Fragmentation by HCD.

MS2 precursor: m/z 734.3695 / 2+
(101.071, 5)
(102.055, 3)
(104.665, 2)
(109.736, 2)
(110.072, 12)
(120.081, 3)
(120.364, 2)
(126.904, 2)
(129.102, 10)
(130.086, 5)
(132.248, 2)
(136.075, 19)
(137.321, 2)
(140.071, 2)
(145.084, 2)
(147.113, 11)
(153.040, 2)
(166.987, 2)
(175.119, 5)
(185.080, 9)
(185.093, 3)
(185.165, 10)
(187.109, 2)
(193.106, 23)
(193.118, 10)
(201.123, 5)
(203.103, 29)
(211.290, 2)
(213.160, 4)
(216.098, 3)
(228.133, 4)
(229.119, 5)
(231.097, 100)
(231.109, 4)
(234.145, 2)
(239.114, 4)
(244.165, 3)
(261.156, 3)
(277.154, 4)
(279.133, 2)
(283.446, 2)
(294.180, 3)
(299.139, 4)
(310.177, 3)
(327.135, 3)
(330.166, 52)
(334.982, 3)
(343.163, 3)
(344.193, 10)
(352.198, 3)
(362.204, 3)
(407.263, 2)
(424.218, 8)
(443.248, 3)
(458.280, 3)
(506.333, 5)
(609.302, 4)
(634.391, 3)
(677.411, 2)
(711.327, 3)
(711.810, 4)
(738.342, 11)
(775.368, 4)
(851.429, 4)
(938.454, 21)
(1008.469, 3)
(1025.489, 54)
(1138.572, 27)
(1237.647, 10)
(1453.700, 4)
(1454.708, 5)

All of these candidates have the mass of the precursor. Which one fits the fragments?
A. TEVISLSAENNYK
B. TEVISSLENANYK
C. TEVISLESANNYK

B, which is TEVISSLENANYK.

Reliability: almost certain, 99%
Fragment annotation:
mz,ion
102.055,imm. E
129.102,y(1)-H2O
130.086,y(1)-NH3
136.075,imm. Y
147.113,y(1)
185.165,int VI-CO
201.123,int IS
203.103,a(2)
213.160,int VI
229.119,int EV
231.097,b(2)
310.177,y(2)
330.166,b(3)
424.218,y(3)
443.248,b(4)
609.302,y(5)
738.342,y(6)
851.429,y(7)
938.454,y(8)
1008.469,y(9)-NH3
1025.489,y(9)
1138.572,y(10)
1237.647,y(11)